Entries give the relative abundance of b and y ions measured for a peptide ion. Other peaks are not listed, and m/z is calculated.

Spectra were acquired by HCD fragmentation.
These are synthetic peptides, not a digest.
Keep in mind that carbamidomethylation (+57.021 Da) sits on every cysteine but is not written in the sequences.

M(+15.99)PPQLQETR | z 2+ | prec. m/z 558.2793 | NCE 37
175.119 | 150 (y1); 245.095 | 53 (b2); 276.167 | 299 (y2); 405.209 | 56 (y3); 436.235 | 231 (y7++); 484.762 | 285 (y8++)
533.268 | 150 (y4); 646.352 | 293 (y5); 774.410 | 249 (y6); 871.463 | 1000 (y7); 968.516 | 162 (y8)

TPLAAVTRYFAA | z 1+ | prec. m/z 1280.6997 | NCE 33
312.192 | 171 (b3); 383.229 | 430 (b4); 454.266 | 1000 (b5); 553.334 | 545 (b6); 627.325 | 385 (y5); 654.382 | 126 (b7)
728.373 | 189 (y6); 810.483 | 531 (b8); 1179.652 | 208 (y11); 1191.652 | 410 (b11)

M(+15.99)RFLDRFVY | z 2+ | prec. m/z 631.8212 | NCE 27
182.081 | 396 (y1); 281.150 | 120 (y2); 304.144 | 102 (b2); 418.216 | 439 (b6++); 491.750 | 165 (b7++); 541.284 | 721 (b8++)
558.303 | 85 (y8++); 584.319 | 1000 (y4); 679.323 | 702 (b5); 699.346 | 130 (y5); 812.430 | 142 (y6); 959.499 | 434 (y7)

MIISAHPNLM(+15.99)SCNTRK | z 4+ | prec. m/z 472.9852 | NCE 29
147.113 | 79 (y1); 245.132 | 235 (b2); 339.671 | 39 (y5++); 383.187 | 36 (y6++); 412.866 | 35 (y10+++); 458.552 | 134 (y11+++)
482.231 | 40 (y12+++); 511.242 | 495 (y13+++); 513.247 | 79 (y8++); 518.305 | 171 (y4); 548.936 | 584 (y14+++); 570.268 | 111 (y9++)
586.631 | 69 (y15+++); 618.795 | 1000 (y10++); 678.335 | 228 (y5); 687.324 | 219 (y11++); 722.843 | 152 (y12++); 765.367 | 323 (y6)
766.359 | 918 (y13++); 822.901 | 182 (y14++); 912.403 | 33 (y7); 1025.487 | 26 (y8); 1236.582 | 155 (y10)

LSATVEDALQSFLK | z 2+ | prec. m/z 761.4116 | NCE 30
147.113 | 260 (y1); 201.123 | 359 (b2); 272.160 | 141 (b3); 494.297 | 241 (y4); 622.356 | 289 (y5); 921.504 | 560 (y8)
1050.547 | 1000 (y9); 1149.615 | 521 (y10); 1250.663 | 341 (y11)

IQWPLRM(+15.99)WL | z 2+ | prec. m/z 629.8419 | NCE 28
132.102 | 20 (y1); 242.150 | 1000 (b2); 318.181 | 22 (y2); 416.231 | 115 (y6++); 428.229 | 117 (b3); 465.217 | 10 (y3)
471.255 | 16 (b7++); 509.271 | 222 (y7++); 525.282 | 10 (b4); 564.295 | 103 (b8++); 573.300 | 21 (y8++); 621.318 | 60 (y4)
734.402 | 31 (y5); 794.467 | 24 (b6); 831.455 | 859 (y6); 941.503 | 44 (b7); 1017.534 | 705 (y7); 1127.582 | 15 (b8)
1145.592 | 24 (y8)

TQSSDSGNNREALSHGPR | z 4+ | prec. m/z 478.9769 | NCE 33
175.119 | 61 (y1); 230.114 | 320 (b2); 233.630 | 184 (y4++); 272.172 | 56 (y2); 277.146 | 114 (y5++); 317.146 | 10 (b3)
329.193 | 322 (y3); 333.688 | 33 (y6++); 369.206 | 31 (y7++); 417.550 | 10 (y11+++); 436.557 | 44 (y12+++); 465.568 | 199 (y13+++)
466.252 | 202 (y4); 503.910 | 108 (y14+++); 511.778 | 21 (y9++); 532.921 | 130 (y15+++); 553.284 | 270 (y5); 561.931 | 59 (y16+++)
568.800 | 67 (y10++); 625.821 | 111 (y11++); 654.332 | 494 (y12++); 666.368 | 91 (y6); 697.848 | 1000 (y13++); 737.405 | 53 (y7)
755.361 | 1000 (y14++); 798.877 | 293 (y15++); 842.393 | 42 (y16++); 866.448 | 36 (y8)

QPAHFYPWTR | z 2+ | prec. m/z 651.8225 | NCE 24
175.119 | 225 (y1); 297.156 | 162 (b3); 503.748 | 711 (y7++); 539.267 | 327 (y8++); 559.299 | 913 (y4); 722.362 | 1000 (y5)
869.430 | 870 (y6); 1077.526 | 490 (y8)

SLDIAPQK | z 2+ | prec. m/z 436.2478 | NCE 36
147.113 | 50 (y1); 201.123 | 351 (b2); 275.171 | 97 (y2); 316.150 | 127 (b3); 372.224 | 1000 (y3); 443.261 | 238 (y4)
556.345 | 61 (y5); 671.372 | 190 (y6)

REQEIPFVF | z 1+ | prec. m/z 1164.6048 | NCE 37
265.155 | 109 (y2); 286.151 | 222 (b2); 414.210 | 104 (b3); 509.276 | 151 (y4); 543.252 | 1000 (b4); 656.336 | 165 (b5)
900.457 | 133 (b7); 999.526 | 79 (b8)

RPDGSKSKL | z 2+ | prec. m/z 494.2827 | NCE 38
132.102 | 432 (y1); 254.161 | 159 (b2); 260.197 | 547 (y2); 364.688 | 219 (b7++); 369.188 | 605 (b3); 428.735 | 576 (b8++)
513.242 | 270 (b5); 641.337 | 1000 (b6); 728.369 | 416 (b7); 856.464 | 100 (b8)

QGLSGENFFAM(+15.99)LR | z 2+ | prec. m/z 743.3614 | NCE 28
175.119 | 239 (y1); 186.087 | 416 (b2); 288.203 | 240 (y2); 299.171 | 808 (b3); 386.203 | 142 (b4); 400.710 | 5 (y6++)
435.238 | 308 (y3); 443.225 | 34 (b5); 457.731 | 21 (y7++); 506.276 | 810 (y4); 522.253 | 9 (y8++); 550.763 | 21 (y9++)
572.267 | 67 (b6); 594.279 | 159 (y10++); 650.821 | 103 (y11++); 653.344 | 1000 (y5); 679.332 | 45 (y12++); 686.310 | 49 (b7)
800.412 | 576 (y6); 914.455 | 774 (y7); 1043.498 | 247 (y8); 1051.484 | 8 (b10); 1100.519 | 636 (y9); 1187.551 | 862 (y10)
1198.520 | 11 (b11); 1300.635 | 130 (y11); 1311.604 | 11 (b12); 1357.657 | 83 (y12)

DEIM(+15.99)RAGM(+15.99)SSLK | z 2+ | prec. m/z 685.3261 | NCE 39
147.113 | 1000 (y1); 245.077 | 765 (b2); 260.197 | 422 (y2); 347.229 | 195 (y3); 358.161 | 143 (b3); 395.182 | 33 (b7++)
433.232 | 20 (y8++); 434.261 | 113 (y4); 468.699 | 41 (b8++); 505.196 | 25 (b4); 627.813 | 18 (y11++); 638.318 | 67 (y6)
661.297 | 81 (b5); 709.355 | 76 (y7); 732.334 | 29 (b6); 789.356 | 98 (b7); 865.456 | 37 (y8); 1012.491 | 19 (y9)
1110.455 | 52 (b10); 1223.539 | 18 (b11)